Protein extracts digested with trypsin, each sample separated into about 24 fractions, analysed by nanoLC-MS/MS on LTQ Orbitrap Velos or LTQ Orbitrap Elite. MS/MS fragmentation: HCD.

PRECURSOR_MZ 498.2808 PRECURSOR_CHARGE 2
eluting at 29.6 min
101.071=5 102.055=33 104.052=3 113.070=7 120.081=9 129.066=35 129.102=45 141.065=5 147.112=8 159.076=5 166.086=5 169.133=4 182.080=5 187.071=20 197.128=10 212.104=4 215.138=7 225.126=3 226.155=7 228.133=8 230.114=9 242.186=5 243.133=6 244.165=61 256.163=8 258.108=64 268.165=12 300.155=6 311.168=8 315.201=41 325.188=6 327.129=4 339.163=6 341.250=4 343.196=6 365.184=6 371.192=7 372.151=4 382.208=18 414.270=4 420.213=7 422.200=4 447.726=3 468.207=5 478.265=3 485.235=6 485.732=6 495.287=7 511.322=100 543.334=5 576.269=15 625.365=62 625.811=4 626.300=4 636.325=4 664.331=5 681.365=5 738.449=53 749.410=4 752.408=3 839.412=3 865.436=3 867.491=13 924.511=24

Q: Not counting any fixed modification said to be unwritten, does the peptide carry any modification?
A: No, there is none to report.

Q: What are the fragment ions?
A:
- 101.071: a2
- 102.055: imm. E
- 129.066: b2
- 129.102: y1-H2O
- 147.112: y1
- 159.076: int GE-CO
- 169.133: int PV-CO
- 187.071: int GE
- 197.128: int PV
- 212.104: int NP
- 215.138: int EL-CO
- 226.155: y2-H2O
- 228.133: int LN
- 230.114: a3
- 243.133: int EL
- 244.165: y2
- 256.163: y5^2+
- 258.108: b3
- 268.165: int PVA
- 300.155: int GEL
- 311.168: int NPV
- 315.201: y3
- 325.188: int LNP
- 343.196: a4
- 371.192: b4
- 382.208: int NPVA
- 414.270: y4
- 468.207: b5-NH3
- 485.235: b5
- 511.322: y5
- 625.365: y6
- 664.331: b7-NH3
- 738.449: y7
- 867.491: y8
- 924.511: y9

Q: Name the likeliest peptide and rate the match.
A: AGELNPVAPK (0.99)

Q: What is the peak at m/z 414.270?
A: m/z 414.270, ion y4, the last 4 residues (VAPK), charge 1+.

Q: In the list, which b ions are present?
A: b2, b3, b4 and b5.

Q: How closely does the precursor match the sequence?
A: That is an error of +2.3 ppm, since the calculated m/z is 498.2796.